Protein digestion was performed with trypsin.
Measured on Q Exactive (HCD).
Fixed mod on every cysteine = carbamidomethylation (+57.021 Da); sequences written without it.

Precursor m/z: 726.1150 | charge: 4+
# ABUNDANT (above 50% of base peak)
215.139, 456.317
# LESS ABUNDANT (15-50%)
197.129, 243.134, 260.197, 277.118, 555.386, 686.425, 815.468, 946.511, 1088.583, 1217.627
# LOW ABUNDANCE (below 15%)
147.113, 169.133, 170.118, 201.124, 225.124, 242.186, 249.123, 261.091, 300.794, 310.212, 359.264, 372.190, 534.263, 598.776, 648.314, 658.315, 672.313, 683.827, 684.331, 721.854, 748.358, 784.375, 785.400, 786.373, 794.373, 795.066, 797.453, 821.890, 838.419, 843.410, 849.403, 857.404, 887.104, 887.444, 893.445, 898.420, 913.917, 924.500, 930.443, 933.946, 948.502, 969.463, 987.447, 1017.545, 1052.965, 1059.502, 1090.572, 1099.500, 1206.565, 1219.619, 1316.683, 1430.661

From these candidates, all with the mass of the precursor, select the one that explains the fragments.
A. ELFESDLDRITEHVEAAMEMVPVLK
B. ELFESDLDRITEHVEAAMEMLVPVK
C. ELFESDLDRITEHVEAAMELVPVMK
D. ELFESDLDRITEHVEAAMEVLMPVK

The answer is A. b and y ions with a match: 15 for A, 12 for B, 11 for C and 11 for D.

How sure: 99%
Assignments: 147.113 y1, 169.133 VP-CO internal, 197.129 VP internal, 215.139 a2, 225.124 b2-H2O, 242.186 y2-H2O, 243.134 b2, 249.123 FE-CO internal, 260.197 y2, 261.091 ME internal, 277.118 FE internal, 310.212 PVL internal, 359.264 y3, 372.190 b3-H2O, 456.317 y4, 555.386 y5, 686.425 y6, 721.854 precursor-NH3⁴⁺, 784.375 b13-H2O²⁺, 795.066 y21³⁺, 797.453 y7-H2O, 815.468 y7, 887.104 y23³⁺, 887.444 y23³⁺ 13C, 898.420 b15-H2O²⁺, 933.946 b16-H2O²⁺, 946.511 y8, 969.463 b17-H2O²⁺, 1017.545 y9, 1088.583 y10, 1099.500 b19-H2O²⁺, 1217.627 y11, 1316.683 y12